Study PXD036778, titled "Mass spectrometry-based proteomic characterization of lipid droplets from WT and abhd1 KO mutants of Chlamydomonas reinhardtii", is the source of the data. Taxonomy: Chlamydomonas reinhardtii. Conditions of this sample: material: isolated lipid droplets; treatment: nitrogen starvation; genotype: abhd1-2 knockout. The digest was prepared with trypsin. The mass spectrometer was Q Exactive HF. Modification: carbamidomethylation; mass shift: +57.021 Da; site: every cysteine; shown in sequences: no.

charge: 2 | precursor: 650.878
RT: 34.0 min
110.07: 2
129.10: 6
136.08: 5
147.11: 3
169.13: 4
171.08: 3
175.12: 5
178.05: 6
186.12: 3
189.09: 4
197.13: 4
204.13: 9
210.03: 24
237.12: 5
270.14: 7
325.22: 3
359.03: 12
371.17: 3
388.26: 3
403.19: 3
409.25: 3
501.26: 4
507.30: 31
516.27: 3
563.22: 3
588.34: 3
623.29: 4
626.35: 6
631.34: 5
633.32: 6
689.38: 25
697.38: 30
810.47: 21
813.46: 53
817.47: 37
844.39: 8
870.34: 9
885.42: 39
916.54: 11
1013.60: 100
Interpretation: STVPVKTAEAIGK, 99%
Modifications: none
Molecular formula: C57H101N15O19
Monoisotopic mass: 1299.7398 Da
Cleavages seen: 9 of 12
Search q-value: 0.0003
Precursor neutral mass: 1299.741 Da
Stretches of unproven order: S1-T2, A8-E9, A10-I11
Peak assignments: y1-H2O (129.10), y1 (147.11), internal VP-CO (169.13), b2-H2O (171.08), y2-H2O (186.12), b2 (189.09), internal VP (197.13), y2 (204.13), b3-H2O (270.14), internal PVK (325.22), y4 (388.26), y8^2 (409.25), y10^2 (507.30), y6 (588.34), internal PVKTAE (626.35), y7 (689.38), y8 (817.47), y9 (916.54), y10 (1013.60)